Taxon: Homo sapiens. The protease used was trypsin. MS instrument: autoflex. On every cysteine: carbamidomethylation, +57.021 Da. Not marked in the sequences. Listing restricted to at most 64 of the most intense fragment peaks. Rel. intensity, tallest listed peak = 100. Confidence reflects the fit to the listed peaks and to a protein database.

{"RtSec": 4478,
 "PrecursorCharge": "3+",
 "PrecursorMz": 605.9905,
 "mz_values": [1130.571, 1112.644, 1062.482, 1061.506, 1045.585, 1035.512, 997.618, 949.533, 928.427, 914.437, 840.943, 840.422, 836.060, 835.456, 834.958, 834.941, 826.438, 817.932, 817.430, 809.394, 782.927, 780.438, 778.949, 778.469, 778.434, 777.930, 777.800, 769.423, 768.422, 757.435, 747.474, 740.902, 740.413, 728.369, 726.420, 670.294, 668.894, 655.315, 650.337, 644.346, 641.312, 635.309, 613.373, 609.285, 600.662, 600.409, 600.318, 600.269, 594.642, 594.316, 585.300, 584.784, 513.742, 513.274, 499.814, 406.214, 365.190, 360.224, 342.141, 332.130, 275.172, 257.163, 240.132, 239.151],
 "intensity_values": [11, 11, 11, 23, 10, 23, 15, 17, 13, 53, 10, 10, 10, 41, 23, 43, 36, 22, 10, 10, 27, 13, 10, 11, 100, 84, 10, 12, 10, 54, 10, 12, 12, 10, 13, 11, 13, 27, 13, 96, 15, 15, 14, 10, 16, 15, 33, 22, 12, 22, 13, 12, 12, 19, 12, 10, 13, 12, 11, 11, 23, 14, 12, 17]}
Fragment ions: 257.163 is y2-H2O+ | 275.172 is y2+ | 365.190 is int LNH | 600.269 is b10-NH3++ | 600.318 is prec-NH3+++ | 600.409 is y5+ | 747.474 is y6+ | 769.423 is y13-NH3++ | 777.930 is y13++ | 778.434 is y13++ 13C | 826.438 is b14-H2O++ | 834.958 is y14++ | 835.456 is y14++ 13C | 997.618 is y8+
Peptide matches:
1. FNSDQLNHLFVLIQK (prob. 90%)
Mods: none | Calculated mass: 1814.9679 Da | Mass error: -10.0 ppm | Explained intensity: 34% | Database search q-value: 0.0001
Likely also present: DVFHTTVNFINQNLR, charge 3, m/z 606.64; its peaks: 644.346 is y5+ | 757.435 is y6+ | 914.437 is b8+ | 1061.506 is b9+